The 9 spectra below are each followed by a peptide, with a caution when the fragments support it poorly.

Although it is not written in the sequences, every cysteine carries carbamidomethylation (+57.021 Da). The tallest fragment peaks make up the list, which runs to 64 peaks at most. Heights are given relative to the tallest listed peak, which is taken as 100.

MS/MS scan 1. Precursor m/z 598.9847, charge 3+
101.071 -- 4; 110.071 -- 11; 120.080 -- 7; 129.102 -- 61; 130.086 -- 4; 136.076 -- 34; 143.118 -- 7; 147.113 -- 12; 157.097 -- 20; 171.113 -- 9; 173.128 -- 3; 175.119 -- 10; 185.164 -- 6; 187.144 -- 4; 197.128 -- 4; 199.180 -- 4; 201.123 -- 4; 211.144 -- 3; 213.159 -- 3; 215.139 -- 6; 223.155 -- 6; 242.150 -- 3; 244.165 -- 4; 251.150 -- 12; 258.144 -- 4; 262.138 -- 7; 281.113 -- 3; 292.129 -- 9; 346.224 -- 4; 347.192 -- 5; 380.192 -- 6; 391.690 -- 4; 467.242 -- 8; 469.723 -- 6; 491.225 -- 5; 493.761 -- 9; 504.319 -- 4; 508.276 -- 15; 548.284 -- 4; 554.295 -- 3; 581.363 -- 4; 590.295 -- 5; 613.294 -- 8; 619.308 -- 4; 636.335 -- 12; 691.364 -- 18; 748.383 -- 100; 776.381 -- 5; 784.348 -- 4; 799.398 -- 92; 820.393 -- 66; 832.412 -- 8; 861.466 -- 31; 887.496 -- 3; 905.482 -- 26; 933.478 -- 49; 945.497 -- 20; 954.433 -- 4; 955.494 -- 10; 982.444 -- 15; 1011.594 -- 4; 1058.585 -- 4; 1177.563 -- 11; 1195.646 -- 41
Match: IEHPASQGLIGGSSLAEK picked at isotope +1 [90%]
Measured neutral mass: 1793.932 Da (M+1 peak)
What each peak is: 147.113 = y1, 347.192 = y3, 691.364 = y7, 748.383 = y8, 861.466 = y9, 380.192 = b3, 548.284 = b5, 820.393 = b8, 933.478 = b9, 467.242 = b9^2, 129.102 = y1-H2O, 130.086 = y1-NH3, 258.144 = y2-H2O, 832.412 = y17-NH3^2, 215.139 = a2, 905.482 = a9, 554.295 = int. PASQGL, 101.071 = imm(Q), 110.071 = imm(H)

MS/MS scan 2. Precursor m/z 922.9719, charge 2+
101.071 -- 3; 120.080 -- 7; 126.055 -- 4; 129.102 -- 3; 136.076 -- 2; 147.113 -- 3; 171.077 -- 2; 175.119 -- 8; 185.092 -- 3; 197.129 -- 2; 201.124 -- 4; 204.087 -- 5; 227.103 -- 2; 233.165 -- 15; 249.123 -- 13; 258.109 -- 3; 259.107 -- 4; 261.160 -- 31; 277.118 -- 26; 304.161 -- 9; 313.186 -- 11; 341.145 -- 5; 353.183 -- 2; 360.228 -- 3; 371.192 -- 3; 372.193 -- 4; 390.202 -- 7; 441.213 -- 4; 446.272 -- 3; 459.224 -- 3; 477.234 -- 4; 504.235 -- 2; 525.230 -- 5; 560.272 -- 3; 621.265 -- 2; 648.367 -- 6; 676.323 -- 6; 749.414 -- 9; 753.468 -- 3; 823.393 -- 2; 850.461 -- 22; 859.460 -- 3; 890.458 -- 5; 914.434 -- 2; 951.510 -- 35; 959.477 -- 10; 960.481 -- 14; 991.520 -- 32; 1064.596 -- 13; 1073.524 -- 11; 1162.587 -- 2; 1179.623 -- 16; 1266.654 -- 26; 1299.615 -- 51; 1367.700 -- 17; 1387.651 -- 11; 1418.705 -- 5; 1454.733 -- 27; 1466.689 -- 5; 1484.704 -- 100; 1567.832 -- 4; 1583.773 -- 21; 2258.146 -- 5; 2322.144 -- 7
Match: EFLSTSDLTTTTTTAVR picked at isotope +1 [99%]
Measured neutral mass: 1843.929 Da (M+1 peak)
What each peak is: 175.119 = y1, 446.272 = y4, 648.367 = y6, 749.414 = y7, 850.461 = y8, 951.510 = y9, 1064.596 = y10, 1179.623 = y11, 1266.654 = y12, 1367.700 = y13, 1454.733 = y14, 277.118 = b2, 390.202 = b3, 477.234 = b4, 1162.587 = y11-NH3, 259.107 = b2-H2O, 372.193 = b3-H2O, 459.224 = b4-H2O, 560.272 = b5-H2O, 249.123 = a2, 120.080 = imm(F)

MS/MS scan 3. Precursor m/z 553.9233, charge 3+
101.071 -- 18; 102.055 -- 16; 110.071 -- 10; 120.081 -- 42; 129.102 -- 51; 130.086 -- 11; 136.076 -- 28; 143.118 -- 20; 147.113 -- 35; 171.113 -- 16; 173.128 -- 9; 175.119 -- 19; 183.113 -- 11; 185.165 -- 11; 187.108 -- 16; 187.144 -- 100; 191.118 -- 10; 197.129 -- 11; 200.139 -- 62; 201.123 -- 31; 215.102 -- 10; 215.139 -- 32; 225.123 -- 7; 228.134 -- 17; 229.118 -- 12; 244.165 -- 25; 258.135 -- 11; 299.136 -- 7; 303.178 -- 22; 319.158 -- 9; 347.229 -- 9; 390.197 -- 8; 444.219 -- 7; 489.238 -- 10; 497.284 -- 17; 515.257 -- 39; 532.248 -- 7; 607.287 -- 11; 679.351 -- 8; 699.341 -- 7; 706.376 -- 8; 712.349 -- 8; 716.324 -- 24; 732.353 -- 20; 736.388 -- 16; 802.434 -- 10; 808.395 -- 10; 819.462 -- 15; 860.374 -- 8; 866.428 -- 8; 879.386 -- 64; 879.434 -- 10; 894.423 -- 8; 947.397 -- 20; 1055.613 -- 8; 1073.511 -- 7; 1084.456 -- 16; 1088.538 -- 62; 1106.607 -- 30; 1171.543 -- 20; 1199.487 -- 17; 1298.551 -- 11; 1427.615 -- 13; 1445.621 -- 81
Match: TLFVDHSCGQPN[Deamidated]GAR [98%]
Measured neutral mass: 1658.748 Da
What each peak is: 175.119 = y1, 303.178 = y3, 515.257 = y5, 258.135 = y5^2, 860.374 = y8, 947.397 = y9, 1084.456 = y10, 1199.487 = y11, 1298.551 = y12, 1445.621 = y13, 215.139 = b2, 1427.615 = y13-H2O, 197.129 = b2-H2O, 187.144 = a2, 101.071 = imm(Q), 110.071 = imm(H), 120.081 = imm(F)

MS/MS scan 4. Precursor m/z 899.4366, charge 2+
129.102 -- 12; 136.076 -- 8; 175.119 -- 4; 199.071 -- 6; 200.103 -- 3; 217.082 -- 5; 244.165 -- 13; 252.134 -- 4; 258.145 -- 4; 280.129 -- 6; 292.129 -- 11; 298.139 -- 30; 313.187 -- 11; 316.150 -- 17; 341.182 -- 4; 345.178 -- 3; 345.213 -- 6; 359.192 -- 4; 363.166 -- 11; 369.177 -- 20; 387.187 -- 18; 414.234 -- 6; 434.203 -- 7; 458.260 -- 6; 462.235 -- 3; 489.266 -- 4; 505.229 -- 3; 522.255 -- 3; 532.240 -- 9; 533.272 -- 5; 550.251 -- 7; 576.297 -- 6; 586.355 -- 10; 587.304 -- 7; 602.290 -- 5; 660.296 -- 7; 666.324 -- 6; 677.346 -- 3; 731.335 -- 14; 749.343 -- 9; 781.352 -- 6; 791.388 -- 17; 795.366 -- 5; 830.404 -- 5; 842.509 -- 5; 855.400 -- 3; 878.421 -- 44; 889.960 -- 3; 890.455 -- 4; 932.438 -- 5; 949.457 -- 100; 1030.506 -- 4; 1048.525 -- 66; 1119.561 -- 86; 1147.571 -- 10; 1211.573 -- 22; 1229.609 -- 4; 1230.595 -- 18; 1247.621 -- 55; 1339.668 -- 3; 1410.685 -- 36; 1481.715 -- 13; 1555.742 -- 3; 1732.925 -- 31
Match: ESVAYQAVASNTSGSTPK picked at isotope +1 [99%]
Measured neutral mass: 1796.859 Da (M+1 peak)
What each peak is: 244.165 = y2, 345.213 = y3, 489.266 = y5, 576.297 = y6, 677.346 = y7, 791.388 = y8, 878.421 = y9, 949.457 = y10, 1048.525 = y11, 1119.561 = y12, 1247.621 = y13, 1410.685 = y14, 1481.715 = y15, 217.082 = b2, 316.150 = b3, 387.187 = b4, 550.251 = b5, 749.343 = b7, 129.102 = y1-H2O, 414.234 = y4-H2O, 932.438 = y10-NH3, 1030.506 = y11-H2O, 1229.609 = y13-H2O, 1230.595 = y13-NH3, 199.071 = b2-H2O, 298.139 = b3-H2O, 369.177 = b4-H2O, 532.240 = b5-H2O, 660.296 = b6-H2O, 731.335 = b7-H2O, 830.404 = b8-H2O, 359.192 = a4, 522.255 = a5, 200.103 = int. QA, 258.145 = int. SVA, 292.129 = int. YQ, 363.166 = int. AYQ, 434.203 = int. AYQA, 462.235 = int. VAYQ, 136.076 = imm(Y)

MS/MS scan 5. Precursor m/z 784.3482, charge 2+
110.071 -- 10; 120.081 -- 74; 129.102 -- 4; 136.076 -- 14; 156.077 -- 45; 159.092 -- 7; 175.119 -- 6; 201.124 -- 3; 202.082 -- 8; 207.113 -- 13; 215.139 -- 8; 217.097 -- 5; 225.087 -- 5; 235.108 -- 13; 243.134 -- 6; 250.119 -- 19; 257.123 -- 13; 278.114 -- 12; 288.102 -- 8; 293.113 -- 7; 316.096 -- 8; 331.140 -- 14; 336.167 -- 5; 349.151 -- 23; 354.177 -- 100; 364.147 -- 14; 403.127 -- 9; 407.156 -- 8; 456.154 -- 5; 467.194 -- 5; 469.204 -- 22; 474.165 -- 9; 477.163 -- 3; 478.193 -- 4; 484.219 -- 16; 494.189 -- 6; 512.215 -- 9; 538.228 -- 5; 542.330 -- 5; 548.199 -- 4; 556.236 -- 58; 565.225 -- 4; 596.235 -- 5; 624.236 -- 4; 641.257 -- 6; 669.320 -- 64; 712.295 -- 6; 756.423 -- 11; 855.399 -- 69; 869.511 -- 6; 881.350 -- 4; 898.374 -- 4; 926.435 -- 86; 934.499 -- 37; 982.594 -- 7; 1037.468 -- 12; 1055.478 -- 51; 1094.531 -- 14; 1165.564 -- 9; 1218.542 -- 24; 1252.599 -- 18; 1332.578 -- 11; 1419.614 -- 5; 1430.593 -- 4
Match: [Delta:H(2)C(2)]-CESACPTDFLSVR [30%]
Measured neutral mass: 1566.682 Da
What each peak is: 175.119 = y1, 934.499 = y8, 1094.531 = y9, 1165.564 = y10, 1252.599 = y11, 316.096 = b2, 403.127 = b3, 474.165 = b4, 456.154 = b4-H2O, 288.102 = a2, 120.081 = imm(F)

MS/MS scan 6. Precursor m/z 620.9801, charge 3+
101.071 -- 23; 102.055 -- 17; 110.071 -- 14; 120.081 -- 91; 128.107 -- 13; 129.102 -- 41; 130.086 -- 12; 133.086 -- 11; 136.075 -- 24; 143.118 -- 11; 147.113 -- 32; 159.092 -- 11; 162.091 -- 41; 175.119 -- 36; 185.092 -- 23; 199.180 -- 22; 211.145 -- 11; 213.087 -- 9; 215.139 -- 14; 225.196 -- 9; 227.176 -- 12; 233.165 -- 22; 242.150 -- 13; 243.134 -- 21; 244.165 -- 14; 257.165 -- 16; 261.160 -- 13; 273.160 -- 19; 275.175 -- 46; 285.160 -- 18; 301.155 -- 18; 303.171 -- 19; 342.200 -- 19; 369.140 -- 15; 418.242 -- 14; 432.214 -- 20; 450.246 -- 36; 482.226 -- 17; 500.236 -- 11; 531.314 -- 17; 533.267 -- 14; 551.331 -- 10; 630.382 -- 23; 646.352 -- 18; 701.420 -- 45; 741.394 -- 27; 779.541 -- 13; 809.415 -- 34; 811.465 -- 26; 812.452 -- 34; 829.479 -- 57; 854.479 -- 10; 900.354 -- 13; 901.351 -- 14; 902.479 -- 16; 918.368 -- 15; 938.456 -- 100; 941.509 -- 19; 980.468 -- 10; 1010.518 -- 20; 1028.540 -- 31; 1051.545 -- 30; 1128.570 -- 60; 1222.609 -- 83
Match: QEEISDDTIQAVAEALK picked at isotope +1 [90%]
Measured neutral mass: 1859.918 Da (M+1 peak)
What each peak is: 147.113 = y1, 531.314 = y5, 630.382 = y6, 701.420 = y7, 829.479 = y8, 500.236 = b4, 918.368 = b8, 129.102 = y1-H2O, 130.086 = y1-NH3, 811.465 = y8-H2O, 812.452 = y8-NH3, 369.140 = b3-H2O, 482.226 = b4-H2O, 900.354 = b8-H2O, 101.071 = a1, 242.150 = int. AVA, 102.055 = imm(E), 901.351 = b8-H2O isotope

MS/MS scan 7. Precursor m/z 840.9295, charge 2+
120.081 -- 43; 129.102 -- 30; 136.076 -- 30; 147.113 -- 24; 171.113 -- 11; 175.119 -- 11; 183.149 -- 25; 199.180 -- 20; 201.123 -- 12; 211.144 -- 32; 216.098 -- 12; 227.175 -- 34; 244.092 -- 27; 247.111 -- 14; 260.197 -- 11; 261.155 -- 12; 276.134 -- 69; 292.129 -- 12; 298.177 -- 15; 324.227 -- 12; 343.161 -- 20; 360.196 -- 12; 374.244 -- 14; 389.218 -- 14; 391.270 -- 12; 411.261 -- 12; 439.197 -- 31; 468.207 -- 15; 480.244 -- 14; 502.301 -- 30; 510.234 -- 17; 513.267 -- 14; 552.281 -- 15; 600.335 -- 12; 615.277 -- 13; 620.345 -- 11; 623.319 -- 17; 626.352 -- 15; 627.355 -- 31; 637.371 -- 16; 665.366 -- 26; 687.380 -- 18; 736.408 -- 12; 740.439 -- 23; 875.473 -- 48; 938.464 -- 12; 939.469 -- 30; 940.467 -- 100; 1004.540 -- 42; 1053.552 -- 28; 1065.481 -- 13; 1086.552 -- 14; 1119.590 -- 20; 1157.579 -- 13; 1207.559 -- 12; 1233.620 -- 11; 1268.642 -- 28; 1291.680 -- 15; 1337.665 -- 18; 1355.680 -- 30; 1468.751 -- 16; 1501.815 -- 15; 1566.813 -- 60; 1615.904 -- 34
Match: no confident match
Measured neutral mass: 1679.844 Da

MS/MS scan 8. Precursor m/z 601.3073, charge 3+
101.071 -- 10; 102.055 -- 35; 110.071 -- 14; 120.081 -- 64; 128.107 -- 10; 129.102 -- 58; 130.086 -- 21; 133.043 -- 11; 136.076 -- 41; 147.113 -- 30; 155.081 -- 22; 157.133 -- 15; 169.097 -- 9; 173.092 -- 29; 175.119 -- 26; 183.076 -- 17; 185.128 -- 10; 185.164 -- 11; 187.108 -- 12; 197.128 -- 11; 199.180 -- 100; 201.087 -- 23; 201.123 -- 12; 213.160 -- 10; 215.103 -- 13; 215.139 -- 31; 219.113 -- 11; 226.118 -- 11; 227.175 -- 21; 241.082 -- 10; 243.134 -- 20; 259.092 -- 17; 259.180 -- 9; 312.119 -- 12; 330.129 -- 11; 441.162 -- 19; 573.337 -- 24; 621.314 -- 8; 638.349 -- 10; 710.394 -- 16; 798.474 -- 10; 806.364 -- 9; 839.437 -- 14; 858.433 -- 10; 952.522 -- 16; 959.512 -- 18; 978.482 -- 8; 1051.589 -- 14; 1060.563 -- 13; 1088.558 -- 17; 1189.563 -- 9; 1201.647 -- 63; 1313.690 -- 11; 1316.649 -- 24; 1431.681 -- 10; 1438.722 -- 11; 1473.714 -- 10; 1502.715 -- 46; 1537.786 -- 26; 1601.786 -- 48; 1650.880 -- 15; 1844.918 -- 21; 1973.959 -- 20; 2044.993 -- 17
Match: VDLCDFVLEHPTISR picked at isotope +1 [90%]
Measured neutral mass: 1800.900 Da (M+1 peak)
What each peak is: 175.119 = y1, 573.337 = y5, 710.394 = y6, 839.437 = y7, 952.522 = y8, 1051.589 = y9, 1313.690 = y11, 1473.714 = y12, 215.103 = b2, 187.108 = a2, 102.055 = imm(E), 110.071 = imm(H), 120.081 = imm(F), 133.043 = imm(C(cam))

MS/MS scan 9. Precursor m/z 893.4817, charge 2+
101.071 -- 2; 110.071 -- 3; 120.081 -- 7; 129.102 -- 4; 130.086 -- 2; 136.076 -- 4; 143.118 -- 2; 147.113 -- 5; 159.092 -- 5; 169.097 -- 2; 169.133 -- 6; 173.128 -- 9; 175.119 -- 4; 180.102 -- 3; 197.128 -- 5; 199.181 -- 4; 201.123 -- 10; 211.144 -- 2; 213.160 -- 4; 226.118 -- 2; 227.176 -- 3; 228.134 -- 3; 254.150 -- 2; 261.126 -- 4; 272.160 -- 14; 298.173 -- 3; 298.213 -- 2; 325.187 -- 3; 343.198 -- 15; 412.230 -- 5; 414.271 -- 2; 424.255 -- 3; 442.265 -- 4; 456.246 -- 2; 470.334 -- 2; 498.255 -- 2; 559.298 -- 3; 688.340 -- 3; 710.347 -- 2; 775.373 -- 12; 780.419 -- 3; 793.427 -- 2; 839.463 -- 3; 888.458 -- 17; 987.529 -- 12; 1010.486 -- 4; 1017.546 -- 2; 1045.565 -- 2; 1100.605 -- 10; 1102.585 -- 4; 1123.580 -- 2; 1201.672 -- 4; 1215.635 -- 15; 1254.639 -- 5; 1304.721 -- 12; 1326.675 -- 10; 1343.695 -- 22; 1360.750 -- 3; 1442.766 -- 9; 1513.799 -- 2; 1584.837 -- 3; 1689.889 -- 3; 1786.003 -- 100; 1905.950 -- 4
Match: SIAAVQDLVISEFHQK picked at isotope +1 [99%]
Measured neutral mass: 1784.949 Da (M+1 peak)
What each peak is: 147.113 = y1, 412.230 = y3, 559.298 = y4, 688.340 = y5, 775.373 = y6, 888.458 = y7, 987.529 = y8, 1100.605 = y9, 1215.635 = y10, 1343.695 = y11, 1442.766 = y12, 1513.799 = y13, 1584.837 = y14, 201.123 = b2, 272.160 = b3, 343.198 = b4, 442.265 = b5, 129.102 = y1-H2O, 130.086 = y1-NH3, 1326.675 = y11-NH3, 254.150 = b3-H2O, 325.187 = b4-H2O, 424.255 = b5-H2O, 780.419 = b8-H2O, 173.128 = a2, 414.271 = a5, 213.160 = int. LV, 228.134 = int. VQ, 456.246 = int. VQDL, 101.071 = imm(Q), 110.071 = imm(H), 120.081 = imm(F)

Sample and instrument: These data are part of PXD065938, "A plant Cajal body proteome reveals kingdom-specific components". Sample from Nicotiana benthamiana. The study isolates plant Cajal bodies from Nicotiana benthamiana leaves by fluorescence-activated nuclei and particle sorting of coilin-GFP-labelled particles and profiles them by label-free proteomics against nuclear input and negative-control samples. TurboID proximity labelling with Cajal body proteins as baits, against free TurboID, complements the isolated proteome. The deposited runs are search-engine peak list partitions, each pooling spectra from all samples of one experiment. Digestion protease: trypsin. Fragment peaks have been charge-reduced to 1+ wherever their charge could be determined.